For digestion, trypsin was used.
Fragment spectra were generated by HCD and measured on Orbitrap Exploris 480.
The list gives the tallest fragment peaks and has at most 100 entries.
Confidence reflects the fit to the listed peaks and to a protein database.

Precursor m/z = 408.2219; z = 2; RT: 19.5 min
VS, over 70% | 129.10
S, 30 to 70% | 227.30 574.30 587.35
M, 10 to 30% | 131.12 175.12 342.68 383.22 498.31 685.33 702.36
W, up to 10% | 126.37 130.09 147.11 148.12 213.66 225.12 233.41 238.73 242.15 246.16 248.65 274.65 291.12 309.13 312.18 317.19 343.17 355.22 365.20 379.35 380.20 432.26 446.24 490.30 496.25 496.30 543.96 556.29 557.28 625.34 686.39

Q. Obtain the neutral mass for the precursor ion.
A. It comes to 814.429 Da, via (m/z − 1.00728) × 2.

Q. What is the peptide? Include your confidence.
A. IQQEAAR (confidence 0.99)

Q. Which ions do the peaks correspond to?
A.
* 574.30 = y5
* 175.12 = y1
* 702.36 = y6
* 342.68 = y6-H2O++
* 685.33 = y6-NH3
* 317.19 = y3
* 446.24 = y4
* 225.12 = b2-NH3
* 242.15 = b2
* 556.29 = y5-H2O
* 246.16 = y2

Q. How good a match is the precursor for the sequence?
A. The theoretical m/z is 408.2221, which gives an error of -0.6 ppm.

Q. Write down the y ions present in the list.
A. y1, y2, y3, y4, y5 and y6.

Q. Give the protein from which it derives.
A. Transcription factor GTE6 (GTE6, Q9FT54), residues 76 to 82; the same sequence is also encoded elsewhere (other genes: 1).

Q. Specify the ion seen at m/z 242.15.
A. Assignment for m/z 242.15: b2, i.e. the first 2 residues (IQ), charge 1+.